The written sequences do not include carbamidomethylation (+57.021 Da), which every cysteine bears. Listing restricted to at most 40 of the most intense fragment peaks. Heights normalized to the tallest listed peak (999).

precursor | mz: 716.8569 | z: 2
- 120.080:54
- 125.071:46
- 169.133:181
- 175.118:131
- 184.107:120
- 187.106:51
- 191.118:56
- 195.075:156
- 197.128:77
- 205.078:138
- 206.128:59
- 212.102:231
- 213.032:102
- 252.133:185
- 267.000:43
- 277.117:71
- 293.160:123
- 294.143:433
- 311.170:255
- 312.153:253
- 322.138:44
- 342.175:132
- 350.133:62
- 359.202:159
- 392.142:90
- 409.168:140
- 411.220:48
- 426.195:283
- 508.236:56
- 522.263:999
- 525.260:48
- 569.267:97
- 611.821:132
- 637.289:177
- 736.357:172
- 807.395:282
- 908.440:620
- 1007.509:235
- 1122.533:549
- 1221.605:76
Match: unassigned
Neutral mass: 1431.699 Da

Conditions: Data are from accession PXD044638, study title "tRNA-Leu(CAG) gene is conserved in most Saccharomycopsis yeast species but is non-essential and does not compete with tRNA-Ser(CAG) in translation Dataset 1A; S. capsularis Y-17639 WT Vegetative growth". The biological source of the sample is Saccharomycopsis capsularis. The study tests whether the conserved tRNA-Leu(CAG) gene in Saccharomycopsis yeasts leads to leucine translation of CUG codons, which are normally read as serine. This dataset holds proteomics of wild-type S. capsularis grown vegetatively on YPD agar, measured as whole cell lysates or pseudo-fractions. Cells scraped from plates, lysed and digested with LysC/trypsin using Preomics iST kit, with or without iST column fractionation; C18 nanoLC (60 or 180 min gradient) on Q Exactive, data-dependent top-12 HCD. Proteins were subjected to digestion with trypsin. Instrument: Q Exactive. The software merged each recognised isotope cluster into one peak at charge 1.